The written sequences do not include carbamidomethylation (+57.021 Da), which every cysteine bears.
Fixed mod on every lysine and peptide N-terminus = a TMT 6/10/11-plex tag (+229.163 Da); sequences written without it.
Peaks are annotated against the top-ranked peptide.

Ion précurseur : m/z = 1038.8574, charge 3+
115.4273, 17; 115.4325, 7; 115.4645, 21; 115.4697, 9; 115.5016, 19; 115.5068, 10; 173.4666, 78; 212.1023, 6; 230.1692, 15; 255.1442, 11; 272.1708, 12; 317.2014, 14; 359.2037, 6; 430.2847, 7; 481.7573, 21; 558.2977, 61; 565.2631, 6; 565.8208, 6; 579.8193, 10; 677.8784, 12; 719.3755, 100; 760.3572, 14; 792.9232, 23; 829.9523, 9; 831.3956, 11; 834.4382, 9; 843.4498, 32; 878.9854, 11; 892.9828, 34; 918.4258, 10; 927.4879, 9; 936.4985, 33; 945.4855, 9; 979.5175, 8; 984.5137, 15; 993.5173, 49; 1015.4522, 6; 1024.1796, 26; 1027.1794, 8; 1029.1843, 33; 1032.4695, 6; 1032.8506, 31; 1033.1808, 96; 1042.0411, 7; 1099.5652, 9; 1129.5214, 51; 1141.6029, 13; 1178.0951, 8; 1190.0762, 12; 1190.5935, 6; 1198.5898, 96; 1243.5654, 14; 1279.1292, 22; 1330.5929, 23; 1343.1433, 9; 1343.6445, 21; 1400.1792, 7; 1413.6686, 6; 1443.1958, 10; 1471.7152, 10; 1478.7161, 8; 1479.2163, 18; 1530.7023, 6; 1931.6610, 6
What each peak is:
272.1708  y2
359.2037  y3
558.2977  y5
760.3572  y7
831.3956  y8
918.4258  y9
1032.4695  y10
1129.5214  y11
565.2631  y11++
1243.5654  y12
1330.5929  y13
1530.7023  y15
1198.5898  y23++
317.2014  b1
430.2847  b2
719.3755  b5
481.7573  b7++
579.8193  b9++
677.8784  b11++
792.9232  b13++
843.4498  b14++
892.9828  b15++
936.4985  b16++
993.5173  b17++
1042.0411  b18++
1178.0951  b21++
1279.1292  b23++
255.1442  y2-NH3
1190.0762  y23-NH3++
945.4855  b7-NH3
1141.6029  b9-NH3
834.4382  b14-H2O++
927.4879  b16-H2O++
984.5137  b17-H2O++
1413.6686  b26-NH3++
1032.8506  precursor-H2O+++
1033.1808  precursor-NH3+++
212.1023  internal-NP
230.1692  whole tag
Match: SISSDSRPVPVTETVSNPNSASDQASPR, confident, 99%
Theoretical neutral mass: 3113.5428 Da; Share of listed intensity explained: 71%; Cleavages seen: 18 of 27; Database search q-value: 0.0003; From protein: GTPase-activator protein for rho-like GTPases-like protein (CTHT_0057270, G0SCH7); Neutral mass: 3113.550 Da

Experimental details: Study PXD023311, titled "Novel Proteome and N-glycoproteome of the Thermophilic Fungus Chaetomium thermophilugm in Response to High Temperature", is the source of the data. Taxon: Thermochaetoides thermophila. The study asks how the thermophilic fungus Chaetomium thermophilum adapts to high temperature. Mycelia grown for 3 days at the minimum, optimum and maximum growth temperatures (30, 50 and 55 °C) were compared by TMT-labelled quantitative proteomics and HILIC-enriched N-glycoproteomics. Sample details: strain: CGMCC 3.17990; material: mycelium; medium: CCM medium; time: 3 days growth; temperature: 30, 50 and 55 °C mixed in one TMT set; fraction: 13. Digestion was done with trypsin. Note that the data were acquired on Q Exactive Plus with HCD fragmentation.